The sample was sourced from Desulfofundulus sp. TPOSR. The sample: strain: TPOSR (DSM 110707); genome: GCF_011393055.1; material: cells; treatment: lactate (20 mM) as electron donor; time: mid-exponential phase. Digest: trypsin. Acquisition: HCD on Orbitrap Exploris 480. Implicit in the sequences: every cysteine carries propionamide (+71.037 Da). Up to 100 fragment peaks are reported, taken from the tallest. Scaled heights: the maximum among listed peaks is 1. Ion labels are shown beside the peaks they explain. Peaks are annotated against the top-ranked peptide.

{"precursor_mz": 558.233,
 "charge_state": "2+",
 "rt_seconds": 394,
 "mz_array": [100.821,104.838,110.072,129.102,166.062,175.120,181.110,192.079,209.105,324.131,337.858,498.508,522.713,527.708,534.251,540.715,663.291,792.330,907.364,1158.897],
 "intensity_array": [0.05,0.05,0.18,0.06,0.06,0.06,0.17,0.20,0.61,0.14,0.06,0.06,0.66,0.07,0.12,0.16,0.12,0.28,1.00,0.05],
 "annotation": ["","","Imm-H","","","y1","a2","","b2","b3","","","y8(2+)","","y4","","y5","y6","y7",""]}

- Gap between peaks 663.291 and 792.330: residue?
  Here the gap is 129.039, a match for glutamate (E) with its residue mass of 129.043.

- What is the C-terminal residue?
  Arginine [R].

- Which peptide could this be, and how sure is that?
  {"AHDEENACR": "99%"}

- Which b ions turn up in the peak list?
  b2 and b3.

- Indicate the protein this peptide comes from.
  Small ribosomal subunit protein uS17 (rpsQ, A0A1M6G8N6, Desulfofundulus thermosubterraneus), residues 48 to 56.

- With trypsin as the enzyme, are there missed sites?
  Count: 0.